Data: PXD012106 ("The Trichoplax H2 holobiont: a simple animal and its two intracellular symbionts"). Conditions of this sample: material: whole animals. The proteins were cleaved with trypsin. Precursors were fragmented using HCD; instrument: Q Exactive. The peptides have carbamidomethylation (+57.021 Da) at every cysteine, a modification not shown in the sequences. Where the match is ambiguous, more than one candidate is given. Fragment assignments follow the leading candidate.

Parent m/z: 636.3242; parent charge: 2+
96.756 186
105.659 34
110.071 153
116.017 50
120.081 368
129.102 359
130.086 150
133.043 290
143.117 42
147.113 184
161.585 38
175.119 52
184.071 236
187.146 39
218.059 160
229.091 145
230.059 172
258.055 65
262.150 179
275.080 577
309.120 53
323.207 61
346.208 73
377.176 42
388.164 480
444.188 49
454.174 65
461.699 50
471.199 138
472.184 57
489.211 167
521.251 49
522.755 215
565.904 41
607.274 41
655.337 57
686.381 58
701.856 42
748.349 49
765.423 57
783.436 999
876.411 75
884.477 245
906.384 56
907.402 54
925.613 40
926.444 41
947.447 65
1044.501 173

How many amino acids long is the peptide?
Length: 11 residues.

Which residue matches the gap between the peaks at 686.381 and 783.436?
gap=97.055; residue=proline (P); residue mass=97.053

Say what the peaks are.
147.113 = y1 +K | 346.208 = y3 +AQ | 686.381 = y6 +PKD | 783.436 = y7 +P | 884.477 = y8 +T | 275.080 = b2 +CN | 388.164 = b3 +L | 489.211 = b4 +T | 926.444 = b8 | 129.102 = y1-H2O | 130.086 = y1-NH3 | 765.423 = y7-H2O | 258.055 = b2-NH3 | 471.199 = b4-H2O | 472.184 = b4-NH3 | 133.043 = a1 | 323.207 = internal PPK

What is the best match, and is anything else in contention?
CNLTPPKDAQK [very high, 99%]

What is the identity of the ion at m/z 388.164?
The peak at m/z 388.164 is the ion b3, which here means the first 3 residues (CNL), charge 1+.

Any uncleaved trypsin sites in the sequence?
Yes; the enzyme missed 1, after K7.